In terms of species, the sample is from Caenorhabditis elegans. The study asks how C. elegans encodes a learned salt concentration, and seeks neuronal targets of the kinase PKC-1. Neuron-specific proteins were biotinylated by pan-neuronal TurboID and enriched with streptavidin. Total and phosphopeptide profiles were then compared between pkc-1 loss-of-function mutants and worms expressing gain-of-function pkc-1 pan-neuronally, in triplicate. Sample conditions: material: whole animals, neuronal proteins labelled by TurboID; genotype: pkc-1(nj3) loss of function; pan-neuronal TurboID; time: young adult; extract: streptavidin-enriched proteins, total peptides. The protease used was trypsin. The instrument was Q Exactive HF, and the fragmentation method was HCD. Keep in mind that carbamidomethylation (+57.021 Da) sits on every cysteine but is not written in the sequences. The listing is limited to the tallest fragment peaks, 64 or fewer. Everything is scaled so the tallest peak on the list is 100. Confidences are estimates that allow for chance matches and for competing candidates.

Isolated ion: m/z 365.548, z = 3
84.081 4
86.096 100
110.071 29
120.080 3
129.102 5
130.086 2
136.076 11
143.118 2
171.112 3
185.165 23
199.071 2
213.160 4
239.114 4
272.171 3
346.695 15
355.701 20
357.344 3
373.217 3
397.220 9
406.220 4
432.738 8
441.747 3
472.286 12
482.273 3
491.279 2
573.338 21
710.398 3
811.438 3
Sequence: IVATHTVTPR
Chance of being right: 0.99
Lower-ranked matches: none close
Modifications: none
Chemical formula: C48H83N15O14
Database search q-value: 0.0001
From protein: Zinc finger protein syd-9 (syd-9, A0A5E4M3Q4)
Residues: 213-222
Ions assigned: 86.096 is Imm-L/I, 110.071 is Imm-H, 143.118 is VA-CO internal, 171.112 is VA internal, 185.165 is a2, 213.160 is b2, 239.114 is TH internal, 272.171 is y2, 346.695 is y6-H2O^2, 355.701 is y6^2, 373.217 is y3, 397.220 is y7-H2O^2, 406.220 is y7^2, 432.738 is y8-H2O^2, 441.747 is y8^2, 472.286 is y4, 482.273 is y9-H2O^2, 491.279 is y9^2, 573.338 is y5, 710.398 is y6, 811.438 is y7